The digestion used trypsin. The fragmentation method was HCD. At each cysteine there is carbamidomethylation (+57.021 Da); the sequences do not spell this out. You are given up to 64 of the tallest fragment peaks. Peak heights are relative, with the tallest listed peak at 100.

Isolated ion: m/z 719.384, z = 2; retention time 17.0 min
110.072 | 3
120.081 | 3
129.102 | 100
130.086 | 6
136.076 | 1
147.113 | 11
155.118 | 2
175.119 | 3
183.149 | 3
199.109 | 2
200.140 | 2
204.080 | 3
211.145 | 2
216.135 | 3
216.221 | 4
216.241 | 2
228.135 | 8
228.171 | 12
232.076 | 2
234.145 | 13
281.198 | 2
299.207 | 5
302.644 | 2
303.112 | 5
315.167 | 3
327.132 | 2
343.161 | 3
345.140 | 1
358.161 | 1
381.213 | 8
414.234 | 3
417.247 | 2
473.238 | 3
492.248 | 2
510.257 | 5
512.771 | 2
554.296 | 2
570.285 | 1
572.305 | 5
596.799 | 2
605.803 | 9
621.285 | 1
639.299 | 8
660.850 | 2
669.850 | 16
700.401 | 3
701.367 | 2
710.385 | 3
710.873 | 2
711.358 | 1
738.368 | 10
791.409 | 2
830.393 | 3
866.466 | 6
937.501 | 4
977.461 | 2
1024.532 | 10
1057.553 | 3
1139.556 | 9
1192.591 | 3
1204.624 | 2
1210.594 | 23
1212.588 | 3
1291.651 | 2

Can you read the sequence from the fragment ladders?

Precursor (2+) at m/z 719.384: neutral mass 1436.753 Da.

The y series is read from the C-terminus and starts from water plus a proton (19.018):
y1 147.113: +128.095 = K
y2 234.145: +87.032 = S
y3 381.213: +147.068 = F
y4 510.257: +129.044 = E
y5 639.299: +129.042 = E
y6 738.368: +99.069 = V
y7 866.466: +128.098 = K
y8 937.501: +71.035 = A
y9 1024.532: +87.031 = S
y10 1139.556: +115.024 = D
y11 1210.594: +71.038 = A
Step from the last y ion to MH+: 227.17 = a gap, perhaps K + V

Series: b; read from: N-terminus; start: a proton (1.007):
b2 228.171: +227.164 = a gap, perhaps K + V
b3 299.207: +71.036 = A
b4 414.234: +115.027 = D
b6 572.305: +158.071 = a gap, perhaps A + S, or G + T
b7 700.401: +128.096 = K
b(n) 1057.553: +357.152 = residues not identified by this step
b(n) 1204.624: +147.071 = F
b(n) 1291.651: +87.027 = S
MH+ - H2O - last b ion: 128.10 = K

So far the sequence reads [227.164 Da]ADSAKVEEFSK, with masses in place of the unread parts.

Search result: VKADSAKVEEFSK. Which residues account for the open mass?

- VK: calculated 227.163, observed 227.164
Whole peptide: calculated 1436.751 Da, measured 1436.753.

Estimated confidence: 0.99
Ion assignments:
  147.113 y1 +K
  234.145 y2 +S
  381.213 y3 +F
  510.257 y4 +E
  639.299 y5 +E
  738.368 y6 +V
  866.466 y7 +K
  937.501 y8 +A
  1024.532 y9 +S
  512.771 y9²⁺
  1139.556 y10 +D
  570.285 y10²⁺
  1210.594 y11 +A
  605.803 y11²⁺
  669.850 y12²⁺ +K
  228.171 b2 +VK
  299.207 b3 +A
  414.234 b4 +D
  572.305 b6 +SA
  700.401 b7 +K
  1057.553 b10 +VEE
  1204.624 b11 +F
  1291.651 b12 +S
  129.102 y1-H2O
  130.086 y1-NH3
  216.135 y2-H2O
  492.248 y4-H2O
  621.285 y5-H2O
  1192.591 y11-H2O
  596.799 y11-H2O²⁺
  660.850 y12-H2O²⁺
  211.145 b2-NH3
  281.198 b3-H2O
  554.296 b6-H2O
  710.385 precursor-H2O²⁺
  710.873 precursor-NH3²⁺
  200.140 int KA
  315.167 int KAD
  345.140 int ADSA
  358.161 int VEE
  120.081 immonium F